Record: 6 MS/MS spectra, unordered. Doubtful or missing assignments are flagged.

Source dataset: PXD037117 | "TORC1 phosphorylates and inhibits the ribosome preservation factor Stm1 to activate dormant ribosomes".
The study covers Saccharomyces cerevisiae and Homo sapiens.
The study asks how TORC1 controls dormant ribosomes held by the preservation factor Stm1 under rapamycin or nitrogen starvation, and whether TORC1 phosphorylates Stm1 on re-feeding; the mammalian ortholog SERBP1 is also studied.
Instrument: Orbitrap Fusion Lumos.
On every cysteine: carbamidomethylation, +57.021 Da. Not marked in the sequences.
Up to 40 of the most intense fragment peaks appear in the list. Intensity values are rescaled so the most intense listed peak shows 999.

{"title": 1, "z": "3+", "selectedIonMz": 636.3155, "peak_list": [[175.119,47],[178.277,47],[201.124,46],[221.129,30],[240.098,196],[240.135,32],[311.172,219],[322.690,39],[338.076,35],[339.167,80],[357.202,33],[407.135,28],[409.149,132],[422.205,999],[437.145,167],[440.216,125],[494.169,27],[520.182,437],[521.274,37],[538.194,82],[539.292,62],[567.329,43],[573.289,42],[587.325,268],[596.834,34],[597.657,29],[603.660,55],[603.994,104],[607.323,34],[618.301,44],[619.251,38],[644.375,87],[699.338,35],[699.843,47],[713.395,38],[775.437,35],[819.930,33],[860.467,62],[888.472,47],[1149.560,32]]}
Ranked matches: not identified

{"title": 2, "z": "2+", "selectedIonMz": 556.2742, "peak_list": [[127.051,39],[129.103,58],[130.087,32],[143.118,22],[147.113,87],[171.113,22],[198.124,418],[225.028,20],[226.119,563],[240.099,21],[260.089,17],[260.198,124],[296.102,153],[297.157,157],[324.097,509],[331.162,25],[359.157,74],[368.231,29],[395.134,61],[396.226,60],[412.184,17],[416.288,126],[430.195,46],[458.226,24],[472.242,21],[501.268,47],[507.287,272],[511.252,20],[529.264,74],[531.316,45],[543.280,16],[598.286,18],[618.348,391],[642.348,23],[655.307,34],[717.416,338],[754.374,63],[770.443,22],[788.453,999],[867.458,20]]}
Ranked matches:
#1 S(ph)GVGSDGLVLK, strong
Ion assignments: 127.051 b2-98; 129.103 y1-18; 130.087 y1-17; 143.118 GL-28 internal; 147.113 y1; 171.113 GL internal; 225.028 b2; 226.119 b3-98; 260.089 GSD internal; 260.198 y2; 296.102 a3; 324.097 b3; 359.157 VGSD internal; 507.287 prec-98(2+); 655.307 b8-98; 754.374 b9-98; 770.443 y8-18; 788.453 y8; 867.458 b10-98

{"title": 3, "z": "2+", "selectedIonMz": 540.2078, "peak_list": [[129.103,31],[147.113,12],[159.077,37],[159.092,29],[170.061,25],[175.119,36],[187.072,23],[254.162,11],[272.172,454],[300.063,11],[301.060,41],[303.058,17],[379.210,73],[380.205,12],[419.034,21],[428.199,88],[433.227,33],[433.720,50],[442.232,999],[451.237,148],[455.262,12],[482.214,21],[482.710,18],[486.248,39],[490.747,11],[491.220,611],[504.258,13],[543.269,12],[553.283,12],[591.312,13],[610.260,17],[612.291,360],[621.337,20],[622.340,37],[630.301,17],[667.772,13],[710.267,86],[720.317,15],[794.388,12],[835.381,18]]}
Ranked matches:
#1 GS(ph)PRYS(ph)PR, very strong
Ion assignments: 175.119 y1; 254.162 y2-18; 272.172 y2; 379.210 y6-98(2+); 380.205 b4-98; 428.199 y6(2+); 491.220 prec-98(2+); 504.258 y4-98; 543.269 b5-98; 710.267 b6-98

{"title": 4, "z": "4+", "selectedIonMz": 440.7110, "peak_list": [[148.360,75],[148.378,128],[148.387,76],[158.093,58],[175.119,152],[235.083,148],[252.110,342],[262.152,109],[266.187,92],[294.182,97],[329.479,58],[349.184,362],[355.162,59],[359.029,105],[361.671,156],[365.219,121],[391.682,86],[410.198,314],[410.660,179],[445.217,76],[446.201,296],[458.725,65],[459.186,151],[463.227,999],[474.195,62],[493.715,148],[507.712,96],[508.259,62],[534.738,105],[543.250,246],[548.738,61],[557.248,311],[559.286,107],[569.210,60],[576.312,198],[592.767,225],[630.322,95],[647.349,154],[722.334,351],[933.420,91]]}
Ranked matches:
#1 NHS(ph)GSRTPPVALNSSR, weak
#2 NHSGS(ph)RTPPVALNSSR, very weak
#3 NHSGSRT(ph)PPVALNSSR, very weak
Ion assignments, taking the likeliest candidate: 158.093 y1-17; 175.119 y1; 235.083 b2-17; 252.110 b2; 262.152 y2; 294.182 PPV internal; 349.184 y3; 361.671 b7-98(2+); 365.219 PPVA internal; 410.198 b8-98(2+); 410.660 b7(2+); 445.217 y4-18; 446.201 y4-17; 458.725 b9-98(2+); 459.186 b8(2+); 463.227 y4; 507.712 b9(2+); 508.259 b10-98(2+); 548.738 b10-17(2+); 557.248 b10(2+); 559.286 y5-17; 576.312 y5; 592.767 b11(2+); 630.322 y6-17; 647.349 y6; 722.334 b7-98

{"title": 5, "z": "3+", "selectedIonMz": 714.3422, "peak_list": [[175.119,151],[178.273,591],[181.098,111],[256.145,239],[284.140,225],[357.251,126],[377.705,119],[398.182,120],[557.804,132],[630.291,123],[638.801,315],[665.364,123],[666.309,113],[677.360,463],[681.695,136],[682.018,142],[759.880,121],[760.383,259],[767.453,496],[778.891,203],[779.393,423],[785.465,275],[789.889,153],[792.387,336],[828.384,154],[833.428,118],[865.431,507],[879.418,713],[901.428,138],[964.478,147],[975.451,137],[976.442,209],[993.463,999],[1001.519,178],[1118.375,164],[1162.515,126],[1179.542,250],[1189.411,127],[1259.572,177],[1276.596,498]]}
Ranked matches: no reliable match

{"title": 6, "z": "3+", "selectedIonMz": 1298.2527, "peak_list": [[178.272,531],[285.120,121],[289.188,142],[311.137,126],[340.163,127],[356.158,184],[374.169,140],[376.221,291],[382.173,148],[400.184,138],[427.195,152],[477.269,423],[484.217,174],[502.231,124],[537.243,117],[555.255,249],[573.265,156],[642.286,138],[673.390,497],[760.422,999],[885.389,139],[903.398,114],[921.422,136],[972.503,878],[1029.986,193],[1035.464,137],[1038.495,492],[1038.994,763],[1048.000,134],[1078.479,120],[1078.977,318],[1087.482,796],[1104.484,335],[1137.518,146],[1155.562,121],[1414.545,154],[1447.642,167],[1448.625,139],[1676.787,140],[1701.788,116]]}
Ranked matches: unknown